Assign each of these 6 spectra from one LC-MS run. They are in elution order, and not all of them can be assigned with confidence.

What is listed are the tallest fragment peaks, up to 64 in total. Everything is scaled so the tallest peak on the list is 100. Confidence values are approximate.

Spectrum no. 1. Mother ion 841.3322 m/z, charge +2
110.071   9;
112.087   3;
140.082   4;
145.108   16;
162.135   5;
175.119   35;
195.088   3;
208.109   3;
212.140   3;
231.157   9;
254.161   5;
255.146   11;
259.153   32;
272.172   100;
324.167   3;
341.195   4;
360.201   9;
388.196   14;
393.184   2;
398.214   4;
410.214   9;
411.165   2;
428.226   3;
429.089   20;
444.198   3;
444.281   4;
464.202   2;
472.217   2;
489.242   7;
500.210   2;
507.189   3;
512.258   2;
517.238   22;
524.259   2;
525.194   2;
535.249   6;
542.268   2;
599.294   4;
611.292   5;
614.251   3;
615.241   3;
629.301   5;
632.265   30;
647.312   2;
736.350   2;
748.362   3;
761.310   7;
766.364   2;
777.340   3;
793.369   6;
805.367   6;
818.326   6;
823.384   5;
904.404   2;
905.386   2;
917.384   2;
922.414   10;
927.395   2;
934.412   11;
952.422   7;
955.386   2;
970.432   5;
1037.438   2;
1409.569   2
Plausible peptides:
1. [iTRAQ4plex]-NEEDEGHSNSS[Phospho]PR	secure, 98%
Fragment ions: H immonium at 110.071, R-NH3 immonium at 112.087, whole tag at 145.108, y1 at 175.119, GH internal at 195.088, a1 at 231.157, y2-H2O at 254.161, y2-NH3 at 255.146, b1 at 259.153, y2 at 272.172, y3-H3PO4 at 341.195, a2 at 360.201, b2 at 388.196, EGHS internal at 411.165, y4-H3PO4 at 428.226, a3 at 489.242, b3-NH3 at 500.210, b3 at 517.238, y5-H3PO4 at 542.268, b4-H2O at 614.251, b4-NH3 at 615.241, y6-H3PO4 at 629.301, b4 at 632.265, b5 at 761.310, y7-H3PO4 at 766.364, b6 at 818.326, y8-H3PO4 at 823.384, a7 at 927.395, y9-H3PO4 at 952.422, b7 at 955.386, b12-H3PO4 at 1409.569

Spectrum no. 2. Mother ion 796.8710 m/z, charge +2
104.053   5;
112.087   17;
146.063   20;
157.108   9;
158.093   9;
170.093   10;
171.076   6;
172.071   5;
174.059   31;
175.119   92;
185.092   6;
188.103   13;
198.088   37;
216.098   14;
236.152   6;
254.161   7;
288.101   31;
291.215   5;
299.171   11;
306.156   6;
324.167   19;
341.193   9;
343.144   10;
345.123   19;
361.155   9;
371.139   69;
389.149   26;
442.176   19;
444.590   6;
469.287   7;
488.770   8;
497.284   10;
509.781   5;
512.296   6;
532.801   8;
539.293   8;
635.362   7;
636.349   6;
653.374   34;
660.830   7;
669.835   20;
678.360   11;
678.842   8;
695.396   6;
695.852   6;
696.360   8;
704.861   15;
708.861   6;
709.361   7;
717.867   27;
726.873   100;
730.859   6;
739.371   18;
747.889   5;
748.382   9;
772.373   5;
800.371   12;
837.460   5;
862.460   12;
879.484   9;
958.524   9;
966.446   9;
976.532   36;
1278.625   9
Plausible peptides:
1. [Acetyl]-MNTAPSRPS[Phospho]PTRR	probable, 95%
Fragment ions: M immonium at 104.053, R-NH3 immonium at 112.087, a1 at 146.063, y1-H2O at 157.108, y1-NH3 at 158.093, b1 at 174.059, y1 at 175.119, b2 at 288.101, PSR internal at 341.193, a3 at 361.155, b3-H2O at 371.139, b3 at 389.149, b4-H2O at 442.176, y4-NH3 at 512.296, b12-H3PO4++ at 660.830, y6-H3PO4 at 695.396, prec-H3PO4++ at 747.889, a7 at 772.373, b7 at 800.371, b9-H3PO4 at 966.446

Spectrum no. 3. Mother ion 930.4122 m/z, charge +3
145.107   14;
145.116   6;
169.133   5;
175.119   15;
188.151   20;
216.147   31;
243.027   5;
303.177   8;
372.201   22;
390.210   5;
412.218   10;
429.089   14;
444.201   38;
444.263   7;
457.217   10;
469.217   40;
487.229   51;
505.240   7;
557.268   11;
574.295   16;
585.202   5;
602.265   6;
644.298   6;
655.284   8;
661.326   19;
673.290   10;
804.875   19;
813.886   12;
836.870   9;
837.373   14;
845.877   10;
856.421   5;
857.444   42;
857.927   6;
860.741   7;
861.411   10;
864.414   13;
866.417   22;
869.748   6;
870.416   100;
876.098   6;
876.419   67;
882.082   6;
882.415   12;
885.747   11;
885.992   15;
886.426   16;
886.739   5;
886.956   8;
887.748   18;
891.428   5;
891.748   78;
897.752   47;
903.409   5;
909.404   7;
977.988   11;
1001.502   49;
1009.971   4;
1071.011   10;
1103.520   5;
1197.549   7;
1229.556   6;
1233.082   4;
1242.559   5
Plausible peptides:
1. [iTRAQ4plex]-ASS[Phospho]DGEGTM[Oxidation]SRPASVDGSPVSPSTNR	probable, 85%
Fragment ions: y1 at 175.119, a1 at 188.151, b1 at 216.147, b2 at 303.177, b3-H3PO4 at 372.201, y3 at 390.210, b4-H3PO4 at 487.229, y5-NH3 at 557.268, y5 at 574.295, b4 at 585.202, y6-NH3 at 644.298, y6 at 661.326, b6-H3PO4 at 673.290, b16-H3PO4++ at 845.877, y8 at 857.444, prec-H3PO4+++ at 897.752, y10 at 1001.502

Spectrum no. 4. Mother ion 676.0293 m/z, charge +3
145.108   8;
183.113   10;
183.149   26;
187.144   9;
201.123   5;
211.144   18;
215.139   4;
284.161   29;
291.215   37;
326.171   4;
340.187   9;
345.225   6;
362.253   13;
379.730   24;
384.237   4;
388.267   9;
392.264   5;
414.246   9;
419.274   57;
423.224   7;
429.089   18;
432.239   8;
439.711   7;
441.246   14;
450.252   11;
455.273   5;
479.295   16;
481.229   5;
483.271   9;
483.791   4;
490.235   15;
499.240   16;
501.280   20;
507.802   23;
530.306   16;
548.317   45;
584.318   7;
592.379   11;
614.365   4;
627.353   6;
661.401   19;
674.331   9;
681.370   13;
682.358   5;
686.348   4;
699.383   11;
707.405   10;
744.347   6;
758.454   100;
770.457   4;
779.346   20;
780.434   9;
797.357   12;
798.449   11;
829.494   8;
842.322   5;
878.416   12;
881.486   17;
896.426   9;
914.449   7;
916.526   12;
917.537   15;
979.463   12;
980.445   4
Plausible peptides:
1. [iTRAQ4plex]-SLSS[Phospho]PTVTLSAPLEGAK[iTRAQ4plex]	uncertain, 60%
2. [iTRAQ4plex]-SLS[Phospho]SPTVTLSAPLEGAK[iTRAQ4plex]	outside chance, 35%
Fragment ions, taking the likeliest candidate: whole tag at 145.108, LS-H2O internal at 183.113, PL-CO internal at 183.149, TL-CO internal at 187.144, LS internal at 201.123, PL internal at 211.144, TL internal at 215.139, y1 at 291.215, PLE internal at 340.187, b2 at 345.225, y2 at 362.253, y6++ at 379.730, b3-H2O at 414.246, y3 at 419.274, y8-NH3++ at 450.252, b4-H3PO4 at 501.280, y4-H2O at 530.306, y4 at 548.317, y5 at 661.401, b6-H3PO4 at 699.383, y6 at 758.454, b6-H2O at 779.346, b6 at 797.357, b7-H3PO4 at 798.449, y7 at 829.494, b7-H2O at 878.416, b7 at 896.426, y8 at 916.526, b8-H2O at 979.463

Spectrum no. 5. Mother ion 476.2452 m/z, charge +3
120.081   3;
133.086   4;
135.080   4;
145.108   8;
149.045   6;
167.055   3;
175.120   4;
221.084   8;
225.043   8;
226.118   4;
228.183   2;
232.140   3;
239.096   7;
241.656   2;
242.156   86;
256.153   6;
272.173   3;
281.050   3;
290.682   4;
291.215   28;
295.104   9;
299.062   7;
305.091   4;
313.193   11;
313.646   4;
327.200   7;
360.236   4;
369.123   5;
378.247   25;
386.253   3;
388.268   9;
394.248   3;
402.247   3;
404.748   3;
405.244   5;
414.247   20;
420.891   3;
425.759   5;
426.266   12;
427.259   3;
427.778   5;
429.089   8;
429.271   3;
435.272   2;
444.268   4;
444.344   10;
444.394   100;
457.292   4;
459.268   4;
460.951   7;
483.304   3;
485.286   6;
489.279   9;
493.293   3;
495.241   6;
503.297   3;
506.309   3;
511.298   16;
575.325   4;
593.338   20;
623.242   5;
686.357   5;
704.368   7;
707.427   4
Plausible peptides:
1. [iTRAQ4plex]-SLS[Phospho]PPQSQSK[iTRAQ4plex]	secure, 98%
Fragment ions: whole tag at 145.108, b1 at 232.140, y1 at 291.215, y2-H2O at 360.236, y2 at 378.247, b3-H3PO4 at 414.247, y3-NH3 at 489.279, y3 at 506.309, b4-H3PO4 at 511.298, y4-H2O at 575.325, y4 at 593.338, y5-NH3 at 704.368

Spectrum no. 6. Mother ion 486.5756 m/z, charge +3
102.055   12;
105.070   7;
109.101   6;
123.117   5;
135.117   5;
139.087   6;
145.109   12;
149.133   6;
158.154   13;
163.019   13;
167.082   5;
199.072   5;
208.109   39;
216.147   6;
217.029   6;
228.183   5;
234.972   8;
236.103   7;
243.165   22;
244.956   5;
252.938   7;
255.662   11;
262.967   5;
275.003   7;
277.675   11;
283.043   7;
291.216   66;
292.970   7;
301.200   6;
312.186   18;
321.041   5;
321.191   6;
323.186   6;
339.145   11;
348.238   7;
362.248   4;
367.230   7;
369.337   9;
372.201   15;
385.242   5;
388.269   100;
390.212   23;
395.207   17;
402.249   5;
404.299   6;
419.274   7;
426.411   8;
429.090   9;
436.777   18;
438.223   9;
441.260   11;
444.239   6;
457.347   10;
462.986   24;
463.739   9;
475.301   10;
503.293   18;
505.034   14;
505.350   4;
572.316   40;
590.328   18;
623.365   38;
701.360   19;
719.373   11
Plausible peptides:
1. [iTRAQ4plex]-ASSLSESS[Phospho]PPK[iTRAQ4plex]	probable, 95%
Fragment ions: E immonium at 102.055, whole tag at 145.109, b1 at 216.147, y3++ at 243.165, y4-H3PO4++ at 277.675, y1 at 291.216, y5-H3PO4++ at 321.191, b3-H2O at 372.201, y2 at 388.269, b3 at 390.212, a4 at 475.301, b4 at 503.293, b5-H2O at 572.316, b5 at 590.328, b6-H2O at 701.360, b6 at 719.373

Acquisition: The sample analysed here came from Homo sapiens. Experimental condition: strain: HCT116; material: cells; extract: IMAC phosphopeptide enrichment; itraq mix: metastatic clone (116, 117) and non-metastatic parent clone (114, 115). Protease: trypsin. Data were collected on LTQ Orbitrap Velos.